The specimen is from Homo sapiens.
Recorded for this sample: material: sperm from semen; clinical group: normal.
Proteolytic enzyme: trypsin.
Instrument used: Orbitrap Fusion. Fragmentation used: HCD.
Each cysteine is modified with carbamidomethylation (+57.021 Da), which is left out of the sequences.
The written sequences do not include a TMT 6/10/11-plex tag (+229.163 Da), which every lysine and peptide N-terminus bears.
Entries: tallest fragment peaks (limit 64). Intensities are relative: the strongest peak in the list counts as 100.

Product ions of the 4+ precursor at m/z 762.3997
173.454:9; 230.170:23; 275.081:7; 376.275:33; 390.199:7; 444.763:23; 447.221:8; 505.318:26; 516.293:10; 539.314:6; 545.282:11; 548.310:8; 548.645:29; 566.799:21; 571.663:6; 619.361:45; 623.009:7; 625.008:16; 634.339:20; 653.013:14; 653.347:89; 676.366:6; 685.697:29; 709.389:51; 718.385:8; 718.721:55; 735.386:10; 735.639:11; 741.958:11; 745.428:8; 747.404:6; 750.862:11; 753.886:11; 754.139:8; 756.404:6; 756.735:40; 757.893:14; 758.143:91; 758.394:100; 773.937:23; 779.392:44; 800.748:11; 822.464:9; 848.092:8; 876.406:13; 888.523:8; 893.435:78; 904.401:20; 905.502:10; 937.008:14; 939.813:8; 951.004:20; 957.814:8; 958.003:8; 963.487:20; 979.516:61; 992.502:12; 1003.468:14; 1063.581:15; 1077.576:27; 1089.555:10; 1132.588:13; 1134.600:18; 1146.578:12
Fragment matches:
* 230.170 = intact tag
* 275.081 = internal NC
* 376.275 = y1
* 390.199 = y4(2+)
* 444.763 = b4(2+)
* 447.221 = y5(2+)
* 505.318 = y2
* 516.293 = b8(3+)
* 545.282 = y7(2+)
* 548.645 = b9(3+)
* 566.799 = b6(2+)
* 619.361 = y3
* 634.339 = b11(3+)
* 653.347 = b12(3+)
* 685.697 = b13(3+)
* 718.721 = b14(3+)
* 745.428 = b7(2+)
* 750.862 = y11(2+)
* 756.735 = b15(3+)
* 757.893 = parent-H2O(4+)
* 758.143 = parent-NH3(4+)
* 758.394 = parent-NH3(4+)+i
* 773.937 = b8(2+)
* 779.392 = y4
* 822.464 = b9(2+)
* 848.092 = b17(3+)
* 876.406 = y5-NH3
* 888.523 = b4
* 893.435 = y5
* 951.004 = b11(2+)
* 958.003 = y13(2+)
* 979.516 = b12(2+)
* 992.502 = y6
* 1077.576 = b14(2+)
* 1089.555 = y7
* 1132.588 = b6
* 1134.600 = b15(2+)
* 1146.578 = y8
Peptide candidates: {"KGEDEDKGPPCGPVNCNEK": "99%"}
Modified residues: only the fixed ones | Chemical formula: C117[13C]16H216N30[15N]4O42S2 | Error: +0.9 ppm | Explained intensity: 77% | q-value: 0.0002 | Protein: Proteasome activator complex subunit 1 (PSME1, Q06323) | Species: Homo sapiens | Order not fixed by the main ion series: K1-D4, E5-D6, P10-C11